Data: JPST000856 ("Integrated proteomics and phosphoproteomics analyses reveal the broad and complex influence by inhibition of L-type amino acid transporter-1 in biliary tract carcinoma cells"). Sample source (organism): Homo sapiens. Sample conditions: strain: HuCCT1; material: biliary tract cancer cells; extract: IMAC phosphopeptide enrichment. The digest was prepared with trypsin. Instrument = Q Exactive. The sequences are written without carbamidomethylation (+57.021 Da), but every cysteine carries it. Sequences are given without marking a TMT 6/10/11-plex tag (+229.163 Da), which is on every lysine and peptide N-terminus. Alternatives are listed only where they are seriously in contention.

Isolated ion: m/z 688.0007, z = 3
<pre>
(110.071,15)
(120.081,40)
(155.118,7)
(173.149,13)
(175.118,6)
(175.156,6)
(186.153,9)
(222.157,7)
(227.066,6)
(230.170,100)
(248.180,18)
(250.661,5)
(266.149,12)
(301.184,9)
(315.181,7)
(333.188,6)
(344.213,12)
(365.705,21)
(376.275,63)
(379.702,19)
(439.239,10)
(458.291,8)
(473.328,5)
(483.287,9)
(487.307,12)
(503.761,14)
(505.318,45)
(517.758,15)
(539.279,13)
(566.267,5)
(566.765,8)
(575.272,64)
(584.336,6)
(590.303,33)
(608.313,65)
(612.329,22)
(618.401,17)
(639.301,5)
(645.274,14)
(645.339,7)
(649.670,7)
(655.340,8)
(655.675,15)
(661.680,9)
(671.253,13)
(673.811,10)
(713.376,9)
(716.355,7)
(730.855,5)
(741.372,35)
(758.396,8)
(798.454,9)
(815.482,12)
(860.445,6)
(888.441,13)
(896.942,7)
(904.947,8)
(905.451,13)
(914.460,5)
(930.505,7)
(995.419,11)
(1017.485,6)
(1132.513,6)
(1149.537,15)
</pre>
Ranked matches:
1. NREEFEDQS[Phospho]LEK (almost certain, 99%)
Modifications: phosphorylation on S9; Calculated mass: 2060.9822 Da; Matched intensity: 57%; Backbone bonds with an ion: 10 of 11; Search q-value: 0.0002; Taxon: Homo sapiens; Neutral mass: 2060.980 Da
Assigned peaks:
- immonium F, 120.081
- whole tag, 230.170
- b2++, 250.661
- b3++, 315.181
- b1, 344.213
- y1, 376.275
- b4++, 379.702
- b2-NH3, 483.287
- y2-H2O, 487.307
- y2, 505.318
- b6++, 517.758
- b7-H2O++, 566.267
- b7++, 575.272
- b3-NH3, 612.329
- y3, 618.401
- b8++, 639.301
- precursor-H3PO4+++, 655.340
- precursor-H3PO4+++ 13C, 655.675
- b9-H3PO4++, 673.811
- b4-NH3, 741.372
- b4, 758.396
- y5-H3PO4, 815.482
- b5-NH3, 888.441
- y6-H3PO4, 930.505
- b6-NH3, 1017.485
- b7-NH3, 1132.513
- b7, 1149.537